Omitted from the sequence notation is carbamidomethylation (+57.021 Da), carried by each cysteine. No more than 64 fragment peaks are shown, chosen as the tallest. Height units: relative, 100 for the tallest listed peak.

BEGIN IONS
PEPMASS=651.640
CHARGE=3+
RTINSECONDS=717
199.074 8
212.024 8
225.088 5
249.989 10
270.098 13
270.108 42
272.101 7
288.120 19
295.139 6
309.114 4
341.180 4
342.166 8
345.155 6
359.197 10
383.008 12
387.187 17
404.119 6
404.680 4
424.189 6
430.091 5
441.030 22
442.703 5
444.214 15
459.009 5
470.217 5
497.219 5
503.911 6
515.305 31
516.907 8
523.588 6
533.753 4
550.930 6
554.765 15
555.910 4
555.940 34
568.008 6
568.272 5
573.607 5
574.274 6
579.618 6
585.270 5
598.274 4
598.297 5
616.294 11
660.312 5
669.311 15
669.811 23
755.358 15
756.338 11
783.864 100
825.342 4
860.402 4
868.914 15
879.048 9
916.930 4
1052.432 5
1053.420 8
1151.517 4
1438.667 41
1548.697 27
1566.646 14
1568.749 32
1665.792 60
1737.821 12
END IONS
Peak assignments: 199.07 is b2-H2O; 270.11 is b3-H2O; 288.12 is b3; 387.19 is b4; 444.21 is b5; 515.31 is y4; 555.94 is y16³⁺; 579.62 is y17³⁺; 598.27 is b7-H2O; 616.29 is b7; 660.31 is y12-H2O²⁺; 669.31 is y12²⁺; 669.81 is y12²⁺ 13C; 755.36 is y14²⁺; 783.86 is y15²⁺; 860.40 is y17-NH3²⁺; 868.91 is y17²⁺; 1438.67 is y13; 1548.70 is y15-H2O; 1665.79 is y16
Peptide: DTAVGATTEPEHGGDPSRR (90%)
PTMs: none | Elemental formula: C78H125N27O32 | Calculated mass: 1951.8984 Da | Intensity explained: 59% | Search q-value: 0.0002 | Residues the ladder does not order: D1-T2, T8-D15, P16-R19

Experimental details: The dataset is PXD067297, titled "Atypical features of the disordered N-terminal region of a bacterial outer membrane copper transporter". This one is from Caulobacter vibrioides NA1000. Sample conditions: strain: NA1000; medium: PYE. Enzymatic digestion was performed using trypsin. The instrument used was timsTOF Pro.